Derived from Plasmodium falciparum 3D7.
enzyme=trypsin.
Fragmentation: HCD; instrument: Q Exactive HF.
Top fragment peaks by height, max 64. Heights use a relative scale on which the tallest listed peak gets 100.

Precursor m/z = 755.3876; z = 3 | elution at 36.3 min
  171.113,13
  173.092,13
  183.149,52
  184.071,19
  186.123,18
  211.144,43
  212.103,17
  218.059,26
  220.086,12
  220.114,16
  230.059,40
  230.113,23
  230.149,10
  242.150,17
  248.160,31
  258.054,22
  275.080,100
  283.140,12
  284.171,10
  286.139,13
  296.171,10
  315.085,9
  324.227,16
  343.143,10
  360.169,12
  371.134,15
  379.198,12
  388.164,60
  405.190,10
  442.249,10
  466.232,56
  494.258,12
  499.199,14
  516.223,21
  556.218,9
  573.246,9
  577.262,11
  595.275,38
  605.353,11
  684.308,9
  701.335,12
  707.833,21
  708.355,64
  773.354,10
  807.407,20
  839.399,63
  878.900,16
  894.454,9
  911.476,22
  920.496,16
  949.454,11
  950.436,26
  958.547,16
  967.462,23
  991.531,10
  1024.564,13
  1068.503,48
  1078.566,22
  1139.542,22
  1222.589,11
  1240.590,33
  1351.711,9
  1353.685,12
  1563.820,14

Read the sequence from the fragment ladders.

With m/z 755.3876 and charge 3+, the precursor has a neutral mass of 2263.141 Da.

Series: y; read from: C-terminus; start: water plus a proton (19.018):
y2 248.160: +229.142 = maybe K + T; order not shown
y3 379.198: +131.038 = M
y4 466.232: +87.034 = S
y5 595.275: +129.043 = E
y6 708.355: +113.080 = L/I
y7 839.399: +131.044 = M
y8 967.462: +128.063 = Q
y9 1068.503: +101.041 = T
y10 1139.542: +71.039 = A
y11 1240.590: +101.048 = T
y12 1353.685: +113.095 = L/I
y14 1563.820: +210.135 = maybe L/I + P; order not shown
Delta (MH+ - last y): 700.33 = an open gap

b-ion series, N-terminus onward, starting at 1.007 (a proton):
b2 275.080: +274.073 = maybe C(+57.02) + N; order not shown
b3 388.164: +113.084 = L/I
b4 516.223: +128.059 = Q
b5 573.246: +57.023 = G
b6 701.335: +128.089 = K
b8 911.476: +210.141 = maybe L/I + P; order not shown
b9 1024.564: +113.088 = L/I

The steps fix <274.073>LQGK<210.141>LTATQMLESM<229.142>, where a mass stands for residues that they leave open. L = Leu or Ile.

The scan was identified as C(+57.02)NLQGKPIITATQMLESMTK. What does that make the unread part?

Gap 274.073 -> C(+57.02)N (274.074)
Gap 210.141 -> PI (210.137)
Gap 229.142 -> TK (229.143)
Whole peptide: calculated 2263.137 Da, measured 2263.141.

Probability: 99%
Annotation: internal TA 173.092, internal PI-CO 183.149, internal GK 186.123, internal PI 211.144, internal TQ-H2O 212.103, internal TQ 230.113, y2-H2O 230.149, internal LQ 242.150, y2 248.160, b2-NH3 258.054, b2 275.080, internal PII 324.227, a3 360.169, b3-NH3 371.134, y3 379.198, b3 388.164, y4 466.232, b4-NH3 499.199, b4 516.223, b5-NH3 556.218, b5 573.246, y5-H2O 577.262, y5 595.275, b6-NH3 684.308, b6 701.335, y6 708.355, y7 839.399, b8-NH3 894.454, b8 911.476, y8-H2O 949.454, y8-NH3 950.436, y8 967.462, b9 1024.564, y9 1068.503, y10 1139.542, y11-H2O 1222.589, y11 1240.590, y12 1353.685, y14 1563.820